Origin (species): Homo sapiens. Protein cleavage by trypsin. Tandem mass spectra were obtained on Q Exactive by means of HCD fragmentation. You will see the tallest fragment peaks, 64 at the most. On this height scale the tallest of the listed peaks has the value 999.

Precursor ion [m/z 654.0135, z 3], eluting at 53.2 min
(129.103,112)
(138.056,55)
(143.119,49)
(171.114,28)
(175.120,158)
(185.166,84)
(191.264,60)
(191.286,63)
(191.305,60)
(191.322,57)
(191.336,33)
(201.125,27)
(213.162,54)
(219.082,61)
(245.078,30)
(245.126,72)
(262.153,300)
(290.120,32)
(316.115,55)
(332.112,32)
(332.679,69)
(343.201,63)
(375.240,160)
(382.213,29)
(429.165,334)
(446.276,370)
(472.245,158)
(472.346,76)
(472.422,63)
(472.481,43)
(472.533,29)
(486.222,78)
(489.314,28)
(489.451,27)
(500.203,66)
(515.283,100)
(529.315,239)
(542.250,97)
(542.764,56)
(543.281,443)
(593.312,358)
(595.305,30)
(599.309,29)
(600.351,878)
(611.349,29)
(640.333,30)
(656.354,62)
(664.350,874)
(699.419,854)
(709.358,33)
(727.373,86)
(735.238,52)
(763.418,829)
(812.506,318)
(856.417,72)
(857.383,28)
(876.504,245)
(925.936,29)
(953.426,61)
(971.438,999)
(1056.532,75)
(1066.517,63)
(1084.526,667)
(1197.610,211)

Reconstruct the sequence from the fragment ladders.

The precursor appears at m/z 654.0135 with charge 3+; its neutral mass is 1959.019 Da.

y series read C-terminus first; origin at water plus a proton (19.018):
y1 175.120: +156.102 = R
y2 262.153: +87.033 = S
y3 375.240: +113.087 = L/I
y4 446.276: +71.036 = A
y5 593.312: +147.036 = M(+15.99)
y6 664.350: +71.038 = A
y7 763.418: +99.068 = V
y8 876.504: +113.086 = L/I
Taking the last y ion from MH+ leaves 1083.52 = a gap, not read here

b ions: N-terminus first, starting mass one proton (1.007):
b? 343.201: +342.194 = a gap (could be R + W, in either order)
b? 472.245: +129.044 = E
b? 543.281: +71.036 = A
b? 640.333: +97.052 = P
b? 727.373: +87.040 = S
b? 856.417: +129.044 = E
b? 971.438: +115.021 = D
b? 1084.526: +113.088 = L/I
b? 1197.610: +113.084 = L/I

Result: [342.194 Da]EAPSEDLLVAM(ox)ALSR, incomplete where a mass is shown. L is written for L/I.

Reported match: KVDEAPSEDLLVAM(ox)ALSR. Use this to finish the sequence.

342.194 = KVD (calculated 342.190)
Total: 1958.998 Da calculated, 1959.019 Da from the precursor.

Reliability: 99%
Fragment annotation: 143.119 = internal VA-28; 171.114 = internal VA; 175.120 = y1; 185.166 = internal LV-28; 201.125 = internal LS; 213.162 = internal LV; 219.082 = internal AM(ox); 245.078 = internal DE; 245.126 = y2-17; 262.153 = y2; 290.120 = internal AM(ox)A; 316.115 = internal DEA; 332.112 = internal SED; 332.679 = y6(2+); 343.201 = b3; 375.240 = y3; 382.213 = y7(2+); 429.165 = internal PSED; 446.276 = y4; 472.245 = b4; 486.222 = b9(2+); 515.283 = a5; 529.315 = y5-64; 542.250 = internal PSEDL; 542.764 = b10(2+); 543.281 = b5; 593.312 = y5; 599.309 = b11(2+); 600.351 = y6-64; 640.333 = b6; 664.350 = y6; 699.419 = y7-64; 709.358 = b7-18; 727.373 = b7; 763.418 = y7; 812.506 = y8-64; 856.417 = b8; 876.504 = y8; 953.426 = b9-18; 971.438 = b9; 1056.532 = a10; 1066.517 = b10-18; 1084.526 = b10; 1197.610 = b11